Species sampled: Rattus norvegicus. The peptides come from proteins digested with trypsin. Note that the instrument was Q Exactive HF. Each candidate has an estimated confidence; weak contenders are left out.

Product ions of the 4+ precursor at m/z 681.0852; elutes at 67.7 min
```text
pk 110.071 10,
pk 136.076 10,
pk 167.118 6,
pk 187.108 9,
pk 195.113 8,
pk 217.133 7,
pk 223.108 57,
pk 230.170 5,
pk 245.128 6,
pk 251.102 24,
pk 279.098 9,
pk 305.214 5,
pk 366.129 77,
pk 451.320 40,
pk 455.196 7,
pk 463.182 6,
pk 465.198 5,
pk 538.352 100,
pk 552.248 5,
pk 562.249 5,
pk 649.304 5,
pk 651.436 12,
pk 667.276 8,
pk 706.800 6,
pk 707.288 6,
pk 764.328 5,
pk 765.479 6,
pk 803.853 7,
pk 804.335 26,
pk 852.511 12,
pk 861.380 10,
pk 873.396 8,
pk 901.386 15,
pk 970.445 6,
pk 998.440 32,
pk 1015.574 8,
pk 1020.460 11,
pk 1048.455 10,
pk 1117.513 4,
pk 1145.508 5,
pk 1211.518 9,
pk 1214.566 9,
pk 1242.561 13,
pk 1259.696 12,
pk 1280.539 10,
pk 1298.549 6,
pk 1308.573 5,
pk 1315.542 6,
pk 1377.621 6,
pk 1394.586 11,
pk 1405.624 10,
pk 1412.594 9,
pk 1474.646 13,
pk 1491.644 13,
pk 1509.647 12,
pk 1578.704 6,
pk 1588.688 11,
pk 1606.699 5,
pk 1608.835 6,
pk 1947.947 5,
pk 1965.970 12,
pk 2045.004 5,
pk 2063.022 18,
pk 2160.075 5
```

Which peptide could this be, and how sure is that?
SYDVPPPPMEPDHPFYSNISK(tmtpro), 0.99

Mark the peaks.
y2 at 538.352 | b3 at 366.129 | a2 at 223.108 | y1 at 451.320 | b2 at 251.102 | y15 at 2063.022 | y3 at 651.436 | y5 at 852.511 | y14 at 1965.970 | y8 at 1259.696 | imm Y at 136.076 | imm H at 110.071 | internal-YD at 279.098 | y6 at 1015.574 | internal-PP at 195.113 | internal-PPMEPD at 667.276 | internal-PF-CO at 217.133 | internal-PPME at 455.196 | y4 at 765.479 | internal-PP-CO at 167.118 | internal-PF at 245.128 | y11 at 1608.835 | y16 at 2160.075 | b5 at 562.249 | y14-H2O at 1947.947 | y15-H2O at 2045.004 | b4 at 465.198 | internal-PPPPME at 649.304 | whole tag at 305.214 | internal-PPPME at 552.248